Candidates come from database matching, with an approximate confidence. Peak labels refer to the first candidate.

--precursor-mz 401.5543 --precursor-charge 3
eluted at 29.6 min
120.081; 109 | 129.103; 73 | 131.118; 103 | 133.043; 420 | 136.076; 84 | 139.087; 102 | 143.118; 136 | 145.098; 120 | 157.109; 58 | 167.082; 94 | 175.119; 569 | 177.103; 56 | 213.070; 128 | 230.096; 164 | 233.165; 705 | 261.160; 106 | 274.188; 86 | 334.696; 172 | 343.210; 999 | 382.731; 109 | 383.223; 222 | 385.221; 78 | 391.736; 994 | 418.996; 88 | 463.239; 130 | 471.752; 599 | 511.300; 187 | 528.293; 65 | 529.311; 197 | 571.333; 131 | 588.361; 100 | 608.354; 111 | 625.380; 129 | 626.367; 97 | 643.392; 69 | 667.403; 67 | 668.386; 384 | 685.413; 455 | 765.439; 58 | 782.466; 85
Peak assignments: 175.12: y1, 588.36: y5, 685.41: y6, 343.21: y6++, 782.47: y7, 391.74: y7++, 471.75: y8++, 528.29: y9++, 261.16: b2, 157.11: y1-H2O, 571.33: y5-NH3, 667.40: y6-H2O, 668.39: y6-NH3, 334.70: y6-NH3++, 765.44: y7-NH3, 382.73: y7-H2O++, 383.22: y7-NH3++, 463.24: y8-NH3++, 233.17: a2, 511.30: internal PGSLR, 608.35: internal PPGSLR, 120.08: F immonium, 133.04: C(cam) immonium
Shortlist: {"FLC(cam)PPGSLRR": 0.99}
Mods: carbamidomethylation on C3; Chemical formula: C53H87N17O13S; Calculated mass: 1201.6390 Da; Share of listed intensity explained: 79%; Backbone bonds with an ion: 6 of 9; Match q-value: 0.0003; Protein's organism: Homo sapiens; Observed mass: 1201.641 Da; Stretches of unproven order: G6-R9

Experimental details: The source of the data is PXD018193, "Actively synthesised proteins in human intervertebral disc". Organism: Homo sapiens. Conditions of this sample: material: nucleus pulposus; treatment: ex vivo explant culture with heavy arginine and lysine in hypoxia (1% oxygen); time: 7 days; medium: arginine- and lysine-free alpha-MEM with 10% dialysed FBS, Arg6 and Lys4. Enzyme used for proteolysis: trypsin. Fragmentation by HCD; spectra measured on Orbitrap Fusion Lumos.